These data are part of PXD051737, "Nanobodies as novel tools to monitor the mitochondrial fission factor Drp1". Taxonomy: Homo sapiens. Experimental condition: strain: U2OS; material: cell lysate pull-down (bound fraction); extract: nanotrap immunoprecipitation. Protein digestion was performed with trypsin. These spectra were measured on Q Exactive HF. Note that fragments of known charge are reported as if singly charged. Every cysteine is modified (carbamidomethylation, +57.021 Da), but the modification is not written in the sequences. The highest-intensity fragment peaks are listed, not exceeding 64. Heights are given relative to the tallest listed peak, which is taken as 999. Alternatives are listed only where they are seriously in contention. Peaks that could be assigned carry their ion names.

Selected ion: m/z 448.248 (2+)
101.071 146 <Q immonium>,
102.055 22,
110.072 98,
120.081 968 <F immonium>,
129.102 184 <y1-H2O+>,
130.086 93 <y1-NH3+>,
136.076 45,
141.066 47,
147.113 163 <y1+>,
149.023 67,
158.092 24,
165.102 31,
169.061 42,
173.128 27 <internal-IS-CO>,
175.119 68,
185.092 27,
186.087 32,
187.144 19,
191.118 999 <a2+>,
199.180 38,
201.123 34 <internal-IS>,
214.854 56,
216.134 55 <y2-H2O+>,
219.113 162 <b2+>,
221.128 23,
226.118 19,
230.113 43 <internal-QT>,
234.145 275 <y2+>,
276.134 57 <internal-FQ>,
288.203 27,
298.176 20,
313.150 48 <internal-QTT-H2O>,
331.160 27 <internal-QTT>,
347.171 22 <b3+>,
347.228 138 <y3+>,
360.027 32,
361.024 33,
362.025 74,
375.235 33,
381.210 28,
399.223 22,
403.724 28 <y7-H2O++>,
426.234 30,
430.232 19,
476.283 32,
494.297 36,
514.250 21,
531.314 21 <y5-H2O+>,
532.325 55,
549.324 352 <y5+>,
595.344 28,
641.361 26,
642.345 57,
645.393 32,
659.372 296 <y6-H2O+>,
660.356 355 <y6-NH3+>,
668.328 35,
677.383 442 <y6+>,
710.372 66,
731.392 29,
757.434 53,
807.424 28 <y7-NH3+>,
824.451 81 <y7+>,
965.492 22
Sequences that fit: {"AFQTTISK": "99%"}
Elemental formula: C40H66N10O13
Calculated monoisotopic mass: 894.4811 Da
Bond coverage: 6 of 7
Protein match: Proteasome activator complex subunit 2 (PSME2, Q9UL46)
Protein's organism: Homo sapiens
Termini: one end was not made by the enzyme